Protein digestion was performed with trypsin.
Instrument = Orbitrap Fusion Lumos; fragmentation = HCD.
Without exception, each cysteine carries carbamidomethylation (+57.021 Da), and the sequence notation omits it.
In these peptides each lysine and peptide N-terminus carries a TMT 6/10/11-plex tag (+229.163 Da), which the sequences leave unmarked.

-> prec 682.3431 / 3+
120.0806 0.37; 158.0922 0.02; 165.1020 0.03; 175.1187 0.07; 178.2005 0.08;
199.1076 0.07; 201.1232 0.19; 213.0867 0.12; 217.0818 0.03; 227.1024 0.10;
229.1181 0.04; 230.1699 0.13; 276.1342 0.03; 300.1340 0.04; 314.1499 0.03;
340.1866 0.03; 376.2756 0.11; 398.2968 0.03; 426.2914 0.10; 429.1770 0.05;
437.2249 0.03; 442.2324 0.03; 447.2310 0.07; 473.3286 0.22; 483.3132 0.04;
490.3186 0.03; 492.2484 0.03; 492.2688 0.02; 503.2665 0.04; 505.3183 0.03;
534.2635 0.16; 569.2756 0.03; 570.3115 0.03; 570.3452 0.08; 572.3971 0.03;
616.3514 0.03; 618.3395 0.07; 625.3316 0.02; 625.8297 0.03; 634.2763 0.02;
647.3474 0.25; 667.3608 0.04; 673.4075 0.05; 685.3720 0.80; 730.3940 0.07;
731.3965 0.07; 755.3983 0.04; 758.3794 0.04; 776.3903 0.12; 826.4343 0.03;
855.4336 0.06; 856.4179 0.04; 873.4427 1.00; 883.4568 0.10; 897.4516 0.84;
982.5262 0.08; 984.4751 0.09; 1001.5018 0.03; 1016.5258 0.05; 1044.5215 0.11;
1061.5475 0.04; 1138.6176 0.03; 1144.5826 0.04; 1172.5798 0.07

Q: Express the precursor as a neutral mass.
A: 2044.007 Da, obtained as 3 × (m/z − 1.00728).

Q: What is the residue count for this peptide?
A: 18 residues in total.

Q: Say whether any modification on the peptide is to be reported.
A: Nope.

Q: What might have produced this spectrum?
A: PVGSDPDFQPELSGAGSR
Estimated confidence: very high

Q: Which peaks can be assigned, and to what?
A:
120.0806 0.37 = immonium F; 158.0922 0.02 = y1-NH3; 165.1020 0.03 = ?; 175.1187 0.07 = y1; 178.2005 0.08 = ?;
199.1076 0.07 = PE-CO internal; 201.1232 0.19 = LS internal; 213.0867 0.12 = DP internal; 217.0818 0.03 = ?; 227.1024 0.10 = PE internal;
229.1181 0.04 = ?; 230.1699 0.13 = tag ion; 276.1342 0.03 = FQ internal; 300.1340 0.04 = ?; 314.1499 0.03 = ?;
340.1866 0.03 = PEL internal; 376.2756 0.11 = ?; 398.2968 0.03 = a2; 426.2914 0.10 = b2; 429.1770 0.05 = ?;
437.2249 0.03 = y9(2+); 442.2324 0.03 = ?; 447.2310 0.07 = y5; 473.3286 0.22 = ?; 483.3132 0.04 = b3;
490.3186 0.03 = ?; 492.2484 0.03 = y10-H2O(2+); 492.2688 0.02 = ?; 503.2665 0.04 = ?; 505.3183 0.03 = ?;
534.2635 0.16 = y6; 569.2756 0.03 = ?; 570.3115 0.03 = ?; 570.3452 0.08 = b4; 572.3971 0.03 = ?;
616.3514 0.03 = ?; 618.3395 0.07 = ?; 625.3316 0.02 = ?; 625.8297 0.03 = ?; 634.2763 0.02 = ?;
647.3474 0.25 = y7; 667.3608 0.04 = b5-H2O; 673.4075 0.05 = ?; 685.3720 0.80 = b5; 730.3940 0.07 = ?;
731.3965 0.07 = ?; 755.3983 0.04 = ?; 758.3794 0.04 = y8-H2O; 776.3903 0.12 = y8; 826.4343 0.03 = ?;
855.4336 0.06 = y9-H2O; 856.4179 0.04 = y9-NH3; 873.4427 1.00 = y9; 883.4568 0.10 = ?; 897.4516 0.84 = b7;
982.5262 0.08 = ?; 984.4751 0.09 = y10-NH3; 1001.5018 0.03 = y10; 1016.5258 0.05 = a8; 1044.5215 0.11 = b8;
1061.5475 0.04 = ?; 1138.6176 0.03 = ?; 1144.5826 0.04 = a9; 1172.5798 0.07 = b9

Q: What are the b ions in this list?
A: b2, b3, b4, b5, b7, b8 and b9.

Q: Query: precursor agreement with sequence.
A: Referenced to the computed m/z of 682.3428, the error is +0.5 ppm.

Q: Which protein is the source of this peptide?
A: Thioredoxin-like protein 1 (Txnl1, Q8CDN6), residues 6 to 23.

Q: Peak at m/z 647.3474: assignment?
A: The annotation at m/z 647.3474 is y7, which stands for the last 7 residues (LSGAGSR), charge 1+.